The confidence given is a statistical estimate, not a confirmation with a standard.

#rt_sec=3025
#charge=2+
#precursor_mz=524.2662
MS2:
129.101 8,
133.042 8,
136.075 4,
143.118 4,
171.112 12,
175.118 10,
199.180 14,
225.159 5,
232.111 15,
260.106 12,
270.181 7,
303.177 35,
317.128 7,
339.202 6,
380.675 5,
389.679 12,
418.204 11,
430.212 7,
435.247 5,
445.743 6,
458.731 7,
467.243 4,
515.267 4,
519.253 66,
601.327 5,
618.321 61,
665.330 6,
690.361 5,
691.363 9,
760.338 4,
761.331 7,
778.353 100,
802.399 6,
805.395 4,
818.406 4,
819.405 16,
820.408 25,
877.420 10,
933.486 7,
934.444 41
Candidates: {"LGVC[Carbamidomethyl]VTDAGR": 0.99}
Modified residues: carbamidomethylation on C4 | Monoisotopic mass: 1046.5179 Da | Precursor error: -0.0 ppm | Share of listed intensity explained: 74% | Backbone bonds with an ion: 8 of 9 | Species: Mycobacterium tuberculosis | Order not shown by the fragments: A8-G9
Peak assignments: 133.042 -> Imm-C(cam), 143.118 -> a2, 171.112 -> b2, 175.118 -> y1, 232.111 -> internal VC[Carbamidomethyl]-CO, 260.106 -> internal VC[Carbamidomethyl], 270.181 -> b3, 303.177 -> y3, 317.128 -> internal GVC[Carbamidomethyl], 380.675 -> y7-H2O++, 389.679 -> y7++, 418.204 -> y4, 430.212 -> b4, 519.253 -> y5, 618.321 -> y6, 760.338 -> y7-H2O, 761.331 -> y7-NH3, 778.353 -> y7, 877.420 -> y8, 934.444 -> y9

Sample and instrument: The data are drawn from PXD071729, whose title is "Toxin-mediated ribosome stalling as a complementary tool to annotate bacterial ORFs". In terms of species, the sample is from Mycobacterium tuberculosis H37Rv. Cleavage enzyme: trypsin. What were the spectra measured on? Orbitrap Eclipse.